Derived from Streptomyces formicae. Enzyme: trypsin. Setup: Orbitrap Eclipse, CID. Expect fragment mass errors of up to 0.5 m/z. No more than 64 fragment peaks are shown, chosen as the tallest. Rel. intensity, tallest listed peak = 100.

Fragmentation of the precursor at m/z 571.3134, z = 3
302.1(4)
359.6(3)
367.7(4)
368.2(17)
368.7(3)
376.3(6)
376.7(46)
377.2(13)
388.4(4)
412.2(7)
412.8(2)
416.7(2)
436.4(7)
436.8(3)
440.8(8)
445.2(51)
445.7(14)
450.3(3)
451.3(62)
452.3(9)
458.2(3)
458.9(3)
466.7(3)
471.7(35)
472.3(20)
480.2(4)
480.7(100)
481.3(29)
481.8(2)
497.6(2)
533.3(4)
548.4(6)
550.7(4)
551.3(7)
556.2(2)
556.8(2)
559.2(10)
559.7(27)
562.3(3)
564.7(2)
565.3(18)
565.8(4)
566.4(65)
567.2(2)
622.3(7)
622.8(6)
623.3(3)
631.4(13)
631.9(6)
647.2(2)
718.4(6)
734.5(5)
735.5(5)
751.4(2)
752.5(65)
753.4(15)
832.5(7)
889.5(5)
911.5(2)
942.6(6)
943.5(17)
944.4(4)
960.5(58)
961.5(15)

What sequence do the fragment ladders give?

The precursor's neutral mass is 1710.918 Da, given m/z 571.3134 and charge 3+.

y ladder from the C-terminus, baseline water + proton = 19.018:
y1 451.3: +432.3 = K(+304.21)
y2 566.4: +115.1 = D
y3 752.5: +186.1 = W
The gap from the last y ion to the whole peptide (MH+) is 959.4, which corresponds to an unassigned stretch

b series, N-terminal end first, starting from the mass of a proton (1.007):
b? 718.4: +717.4 = an unassigned stretch
b? 832.5: +114.1 = N
b? 889.5: +57.0 = G
b? 960.5: +71.0 = A
The whole peptide (MH+ - H2O) lies 733.4 above the last b ion, matching an unassigned stretch

Combined: {717.4}NGAWDK[+304.2071]. These steps give only the mass of each gap.

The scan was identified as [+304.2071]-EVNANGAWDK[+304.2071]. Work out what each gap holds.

- [+304.2071]-EVNA: calculated 717.398, observed 717.4
Whole peptide: calculated 1710.919 Da, measured 1710.918.

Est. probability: 0.99
Peak identities: [(376.7, "y3^2+"), (440.8, "y5^2+"), (445.2, "b6^2+"), (451.3, "y1"), (452.3, "y1 13C"), (471.7, "b7-H2O^2+"), (480.7, "b7^2+"), (548.4, "y2-H2O"), (566.4, "y2"), (567.2, "y2 13C"), (718.4, "b4"), (734.5, "y3-H2O"), (752.5, "y3"), (753.4, "y3 13C"), (832.5, "b5"), (889.5, "b6"), (943.5, "b7-NH3"), (944.4, "b7-NH3 13C"), (960.5, "b7"), (961.5, "b7 13C")]